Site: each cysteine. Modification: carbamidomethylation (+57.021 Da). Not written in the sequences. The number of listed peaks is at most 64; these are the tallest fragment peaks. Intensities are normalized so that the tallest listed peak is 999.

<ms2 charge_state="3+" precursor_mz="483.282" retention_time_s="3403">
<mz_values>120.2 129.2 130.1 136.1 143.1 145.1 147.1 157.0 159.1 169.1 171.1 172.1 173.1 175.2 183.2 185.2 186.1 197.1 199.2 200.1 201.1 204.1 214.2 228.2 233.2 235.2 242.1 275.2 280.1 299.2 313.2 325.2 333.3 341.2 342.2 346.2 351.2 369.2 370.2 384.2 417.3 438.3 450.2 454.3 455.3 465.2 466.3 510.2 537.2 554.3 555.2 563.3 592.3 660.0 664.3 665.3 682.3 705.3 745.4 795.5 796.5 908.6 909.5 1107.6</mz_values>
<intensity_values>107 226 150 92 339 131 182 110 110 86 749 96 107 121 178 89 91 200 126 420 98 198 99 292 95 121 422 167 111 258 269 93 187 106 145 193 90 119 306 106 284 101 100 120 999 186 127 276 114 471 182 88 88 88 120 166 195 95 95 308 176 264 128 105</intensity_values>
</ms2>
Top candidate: LGAVAQLLQHAAAGK
Confidence: 99%
Modifications: none; Chemical formula: C64H110N20O18; Theoretical neutral mass: 1446.8307 Da; Bonds covered: 12 of 14; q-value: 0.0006; Taxon: Homo sapiens; Specificity: one end was not made by the enzyme; Stretches of unproven order: L1-G2, A5-Q6
Identified fragments: 147.1 [y1], 204.1 [y2], 275.2 [y3], 346.2 [y4], 417.3 [y5], 554.3 [y6], 682.3 [y7], 795.5 [y8], 908.6 [y9], 1107.6 [y11], 370.2 [y11³⁺], 171.1 [b2], 242.1 [b3], 341.2 [b4], 129.2 [y1-H2O], 186.1 [y2-H2O], 665.3 [y7-NH3], 143.1 [a2], 214.2 [a3], 313.2 [a4], 555.2 [y6 iso1], 796.5 [y8 iso1], 909.5 [y9 iso1]

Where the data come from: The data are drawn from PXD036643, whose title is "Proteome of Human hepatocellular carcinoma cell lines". The biological source of the sample is Homo sapiens. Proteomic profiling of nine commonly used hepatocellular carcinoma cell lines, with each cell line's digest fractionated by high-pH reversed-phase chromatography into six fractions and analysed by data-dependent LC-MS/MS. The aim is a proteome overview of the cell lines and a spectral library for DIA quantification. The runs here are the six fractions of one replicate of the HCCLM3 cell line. Digest: trypsin. The instrument was Q Exactive HF, and the fragmentation method was HCD. Expect fragment mass errors of up to 0.5 m/z.